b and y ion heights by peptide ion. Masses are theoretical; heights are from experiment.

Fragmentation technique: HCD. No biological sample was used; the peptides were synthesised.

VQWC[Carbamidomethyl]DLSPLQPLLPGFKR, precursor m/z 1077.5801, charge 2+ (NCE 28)
175.1190 12 y1
228.1343 19 b2
303.2139 4 y2
414.2136 8 b3
507.3038 3 y4
574.2442 4 b4
604.3566 100 y5
633.3901 1 y11^2
676.9061 1 y12^2
689.2712 10 b5
717.4406 13 y6
733.4481 1 y13^2
802.3552 12 b6
830.5247 2 y7
870.9769 5 y15^2
889.3873 18 b7
927.5775 73 y8
964.0165 19 y16^2
986.4400 1 b8
1028.0459 2 y17^2
1055.6360 12 y9
1099.5240 5 b9
1168.7201 2 y10
1227.5826 12 b10
1265.7728 54 y11
1352.8049 22 y12
1437.7195 2 b12
1465.8889 6 y13
1550.8036 4 b13
1580.9159 4 y14
1740.9465 2 y15

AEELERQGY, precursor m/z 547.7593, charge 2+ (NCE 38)
182.0812 20 y1
201.0870 79 b2
239.1026 10 y2
330.1296 18 b3
367.1612 3 y3
383.1981 2 y6^2
523.2623 34 y4
652.3049 58 y5
728.3574 7 b6
765.3890 73 y6
856.4159 3 b7
894.4316 100 y7
913.4374 4 b8
1023.4742 9 y8

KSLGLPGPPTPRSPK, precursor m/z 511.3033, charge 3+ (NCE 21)
147.1128 1 y1
216.1343 3 b2
244.1656 3 y2
292.6794 2 y5^2
327.2027 2 b7^2
329.2183 2 b3
375.7291 3 b8^2
386.2398 1 b4
424.2554 2 b9^2
440.2560 15 y8^2
474.7793 2 b10^2
499.3239 12 b5
517.2931 38 y10^2
573.8351 2 y11^2
584.3515 8 y5
602.3458 12 y12^2
644.8723 4 b13^2
653.3981 23 b7
658.8879 20 y13^2
685.3992 2 y6
693.3986 4 b14^2
702.4039 100 y14^2
782.4519 15 y7
1033.5789 2 y10

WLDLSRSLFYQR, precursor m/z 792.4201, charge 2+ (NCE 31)
175.1190 29 y1
300.1707 7 b2
303.1775 3 y2
415.1976 8 b3
466.2408 5 y3
485.2669 1 y7^2
528.7829 3 y8^2
585.3250 100 y9^2
613.3093 6 y4
615.3137 2 b5
642.8384 13 y10^2
699.3804 5 y11^2
726.3933 5 y5
771.4148 13 b6
813.4254 14 y6
858.4468 2 b7
969.5265 1 y7
971.5309 6 b8
1118.5994 10 b9
1281.6626 9 b10
1409.7212 13 b11

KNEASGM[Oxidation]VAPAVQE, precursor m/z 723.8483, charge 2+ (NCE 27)
148.0604 5 y1
276.1190 63 y2
367.6605 2 b7^2
372.1878 2 b3
375.1874 14 y3
417.1947 4 b8^2
443.2249 3 b4
446.2245 2 y4
452.7133 18 b9^2
501.2397 17 b10^2
530.2569 2 b5
536.7582 20 b11^2
543.2773 78 y5
586.2924 11 b12^2
587.2784 3 b6
614.3144 16 y6
650.3217 5 b13^2
734.3138 7 b7
833.3822 27 b8
904.4193 100 b9
1001.4720 2 b10
1072.5092 35 b11
1171.5776 51 b12

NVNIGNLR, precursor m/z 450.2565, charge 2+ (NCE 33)
175.1190 42 y1
214.1186 23 b2
288.2030 5 y2
328.1616 9 b3
402.2459 5 y3
459.2674 41 y4
572.3515 20 y5
686.3944 100 y6

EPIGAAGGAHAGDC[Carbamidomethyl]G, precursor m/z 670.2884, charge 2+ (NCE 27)
227.1026 9 b2
236.0699 15 y2
340.1867 4 b3
351.0969 2 y3
397.2082 5 b4
408.1183 2 y4
436.6694 5 y10^2
468.2453 7 b5
472.1880 2 y11^2
479.1555 7 y5
500.6987 7 y12^2
539.2824 6 b6
552.7571 1 b13^2
557.2407 13 y13^2
605.7671 18 y14^2
616.2144 16 y6
632.7724 2 b14^2
687.2515 6 y7
744.2729 18 y8
801.2944 100 y9
861.4213 2 b10
872.3315 100 y10
932.4584 2 b11
943.3687 22 y11
1000.3901 70 y12
1113.4742 15 y13

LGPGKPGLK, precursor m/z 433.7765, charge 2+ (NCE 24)
147.1128 3 y1
171.1128 7 b2
348.7238 100 y7^2
377.2345 48 y8^2
414.2711 7 y4
542.3661 1 y5
550.3348 1 b6
599.3875 6 y6
696.4403 14 y7
720.4403 3 b8
753.4617 14 y8

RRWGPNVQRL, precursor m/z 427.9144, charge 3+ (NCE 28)
132.1019 67 y1
363.7165 100 y6^2
416.2616 100 y3
433.7408 67 b7^2
497.7701 67 b8^2
515.3300 67 y4
629.3729 100 y5